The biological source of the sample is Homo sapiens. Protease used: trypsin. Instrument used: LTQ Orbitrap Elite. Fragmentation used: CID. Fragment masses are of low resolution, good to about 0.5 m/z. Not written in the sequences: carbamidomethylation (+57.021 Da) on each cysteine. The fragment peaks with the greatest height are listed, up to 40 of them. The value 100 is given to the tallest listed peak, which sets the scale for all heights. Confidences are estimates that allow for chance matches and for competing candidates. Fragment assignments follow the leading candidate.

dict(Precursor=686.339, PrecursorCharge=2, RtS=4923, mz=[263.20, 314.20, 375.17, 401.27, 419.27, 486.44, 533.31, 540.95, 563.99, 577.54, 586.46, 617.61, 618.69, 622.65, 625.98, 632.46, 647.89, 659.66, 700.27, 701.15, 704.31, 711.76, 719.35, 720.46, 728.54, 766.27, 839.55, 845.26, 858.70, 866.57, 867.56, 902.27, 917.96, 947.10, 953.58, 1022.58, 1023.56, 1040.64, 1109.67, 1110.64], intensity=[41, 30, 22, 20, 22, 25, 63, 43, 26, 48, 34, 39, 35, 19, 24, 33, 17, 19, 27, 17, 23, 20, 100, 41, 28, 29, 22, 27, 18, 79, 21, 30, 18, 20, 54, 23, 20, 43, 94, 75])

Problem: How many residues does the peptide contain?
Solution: Length: 12 residues.

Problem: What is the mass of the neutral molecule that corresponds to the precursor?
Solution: First m/z − 1.00728, then × 2: 1370.663 Da.

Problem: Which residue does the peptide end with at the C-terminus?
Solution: Phenylalanine (F).

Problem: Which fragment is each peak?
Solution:
mz,ion
263.20,y2 +PF
533.31,y4 +NR
632.46,y5 +V
719.35,y6 +S
866.57,y7 +F
953.58,y8 +S
1040.64,y9 +S
577.54,y10^2+ +L
839.55,b8
1109.67,b10 +NR
1022.58,y9-H2O
314.20,b3-H2O
401.27,b4-H2O
419.27,b4 or y3
720.46,y6 isotope
867.56,y7 isotope
1110.64,b10 isotope

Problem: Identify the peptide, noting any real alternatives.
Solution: MSLSSFSVNRPF, 99%

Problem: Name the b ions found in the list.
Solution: b8 and b10.

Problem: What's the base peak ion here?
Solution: The ion observed at m/z 719.35 is y6. It represents the last 6 residues (SVNRPF), charge 1+.